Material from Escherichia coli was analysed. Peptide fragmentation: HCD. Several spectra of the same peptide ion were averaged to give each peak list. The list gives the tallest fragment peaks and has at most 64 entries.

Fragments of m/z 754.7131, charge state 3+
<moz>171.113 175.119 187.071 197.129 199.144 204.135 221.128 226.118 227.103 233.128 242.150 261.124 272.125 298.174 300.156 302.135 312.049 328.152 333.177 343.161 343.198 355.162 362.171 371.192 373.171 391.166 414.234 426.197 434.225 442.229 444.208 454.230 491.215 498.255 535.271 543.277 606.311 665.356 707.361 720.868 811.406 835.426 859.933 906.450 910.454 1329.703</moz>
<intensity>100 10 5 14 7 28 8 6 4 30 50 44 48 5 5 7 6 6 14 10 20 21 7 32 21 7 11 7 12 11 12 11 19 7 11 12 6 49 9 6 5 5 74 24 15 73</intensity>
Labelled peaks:
- 171.113: b2
- 204.135: y2
- 226.118: internal-PAG
- 242.150: b3
- 272.125: internal-AEA
- 300.156: internal-VAE
- 302.135: internal-EAT
- 333.177: y3
- 343.198: a4
- 355.162: internal-EPAG
- 362.171: internal-TPY
- 371.192: b4
- 373.171: internal-AEAT
- 414.234: a5
- 434.225: y4
- 442.229: b5
- 491.215: internal-TPYE
- 535.271: y5
- 543.277: b6
- 606.311: y6
- 707.361: y7
- 835.426: y8
- 906.450: y9
Top candidate: AVAEATPYEPAGK[Propionamide]AQTATTEGK
ID confidence: very high, 99%
Not ruled out: none found
PTMs: propionamide on K13
Backbone bonds with an ion: 13 of 21
Order not fixed by the main ion series: A1-V2, P7-K13, G21-K22